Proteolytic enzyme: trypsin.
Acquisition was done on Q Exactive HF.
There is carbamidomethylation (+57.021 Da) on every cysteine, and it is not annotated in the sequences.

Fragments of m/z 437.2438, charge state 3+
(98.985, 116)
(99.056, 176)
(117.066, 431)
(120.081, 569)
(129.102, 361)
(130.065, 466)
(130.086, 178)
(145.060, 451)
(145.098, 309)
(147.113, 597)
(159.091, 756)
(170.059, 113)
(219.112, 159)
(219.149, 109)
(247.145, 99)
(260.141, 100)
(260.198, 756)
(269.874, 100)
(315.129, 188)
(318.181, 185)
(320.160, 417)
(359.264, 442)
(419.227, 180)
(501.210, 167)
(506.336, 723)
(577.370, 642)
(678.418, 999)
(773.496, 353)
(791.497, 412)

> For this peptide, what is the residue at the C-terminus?
Lysine (K).

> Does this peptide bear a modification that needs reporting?
Modifications to report: none.

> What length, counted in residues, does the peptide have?
12 residues in total.

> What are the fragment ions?
y6 = 678.418 | imm. W = 159.091 | y2 = 260.198 | y4 = 506.336 | y5 = 577.370 | y1 = 147.113 | imm. F = 120.081 | b2 = 145.060 | y3 = 359.264 | a2 = 117.066 | int. TAF = 320.160 | y7 = 791.497 | y1-H2O = 129.102 | y7-H2O = 773.496 | b4-H2O = 315.129 | int. AFV = 318.181 | int. TAFV = 419.227 | y1-NH3 = 130.086 | b5-H2O = 501.210 | int. AF = 219.112 | int. FV-CO = 219.149 | int. FV = 247.145

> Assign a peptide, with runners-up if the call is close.
1. GSSTWLTAFVLK [0.99]

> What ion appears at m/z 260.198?
m/z 260.198 is labelled y2, which refers to the last 2 residues (LK), charge 1+.

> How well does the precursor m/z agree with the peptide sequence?
Calculated m/z: 437.2432; error: +1.4 ppm.